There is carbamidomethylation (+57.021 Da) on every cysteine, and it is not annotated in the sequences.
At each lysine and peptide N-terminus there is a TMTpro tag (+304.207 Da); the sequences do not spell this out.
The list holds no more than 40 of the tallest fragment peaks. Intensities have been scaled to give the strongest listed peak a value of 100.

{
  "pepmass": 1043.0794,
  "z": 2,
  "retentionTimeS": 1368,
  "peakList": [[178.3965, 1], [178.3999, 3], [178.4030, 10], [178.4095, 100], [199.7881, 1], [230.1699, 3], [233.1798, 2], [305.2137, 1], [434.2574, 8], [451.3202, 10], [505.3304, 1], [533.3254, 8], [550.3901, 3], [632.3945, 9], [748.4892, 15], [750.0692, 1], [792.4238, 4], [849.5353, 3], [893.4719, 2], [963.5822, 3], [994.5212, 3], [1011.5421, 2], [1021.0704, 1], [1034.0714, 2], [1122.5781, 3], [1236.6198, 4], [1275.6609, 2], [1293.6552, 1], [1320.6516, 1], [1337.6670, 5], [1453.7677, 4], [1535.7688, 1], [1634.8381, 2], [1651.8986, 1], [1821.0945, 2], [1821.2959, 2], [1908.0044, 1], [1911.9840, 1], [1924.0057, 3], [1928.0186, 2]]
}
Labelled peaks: 305.2137 = intact tag, 434.2574 = b1, 451.3202 = y1, 505.3304 = a2, 533.3254 = b2, 550.3901 = y2, 632.3945 = b3, 748.4892 = y4, 792.4238 = b4, 849.5353 = y5, 893.4719 = b5, 963.5822 = y6, 994.5212 = b6, 1034.0714 = p-H2O^2+, 1122.5781 = b7, 1236.6198 = b8, 1320.6516 = b9-NH3, 1337.6670 = b9, 1453.7677 = y10, 1535.7688 = b11, 1634.8381 = b12, 1651.8986 = y12
Best hit: EVVCTTQNTPTVK 99%
Mods: only the fixed ones | Precursor mass error: +0.5 ppm | Matched intensity: 40% | Backbone bonds with an ion: 11 of 12 | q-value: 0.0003 | From protein: RecQ-like DNA helicase BLM (BLM, P54132) | Taxon: Homo sapiens

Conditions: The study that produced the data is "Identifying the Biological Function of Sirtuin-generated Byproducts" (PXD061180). Species sampled: Homo sapiens. The sample: strain: HCT116; material: cell lysate; extract: soluble fraction after 48-58 °C heat gradient; multiplexed treatments: water control, O-acetyl-ADP-ribose, ADP-ribose, nicotinamide, NAD, AMP (1 mM each). The enzyme used for digestion was trypsin. Run on Orbitrap Fusion Lumos, fragmented with HCD.